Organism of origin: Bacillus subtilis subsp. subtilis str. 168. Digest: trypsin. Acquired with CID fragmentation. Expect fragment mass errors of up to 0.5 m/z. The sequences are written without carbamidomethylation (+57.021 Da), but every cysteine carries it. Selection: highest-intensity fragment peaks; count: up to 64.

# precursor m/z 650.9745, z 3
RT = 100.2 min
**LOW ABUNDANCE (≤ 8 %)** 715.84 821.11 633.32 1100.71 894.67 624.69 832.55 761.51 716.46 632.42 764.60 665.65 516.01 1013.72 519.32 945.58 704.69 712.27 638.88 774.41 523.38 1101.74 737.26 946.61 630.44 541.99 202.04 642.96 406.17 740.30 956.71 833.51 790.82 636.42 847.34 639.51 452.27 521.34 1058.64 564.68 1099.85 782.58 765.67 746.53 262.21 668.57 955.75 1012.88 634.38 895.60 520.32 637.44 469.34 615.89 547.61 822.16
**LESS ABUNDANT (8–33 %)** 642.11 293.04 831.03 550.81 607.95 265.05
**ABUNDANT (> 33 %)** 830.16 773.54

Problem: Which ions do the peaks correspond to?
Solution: y10^2 (607.95), y13^2 (773.54), y14^2 (830.16), y15^2 (894.67), b2 (293.04), b3 (406.17), b6 (737.26), a2 (265.05)

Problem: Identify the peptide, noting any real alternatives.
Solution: YEIDTDSPHFEILESR
Confidence: 98%

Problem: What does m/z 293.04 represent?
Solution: The identity of the m/z 293.04 peak is b2: the first 2 residues (YE), charge 1+.

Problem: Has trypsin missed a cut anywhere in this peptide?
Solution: It has none.

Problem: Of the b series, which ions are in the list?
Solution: b2, b3 and b6.

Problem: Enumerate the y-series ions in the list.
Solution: y10, y13, y14 and y15.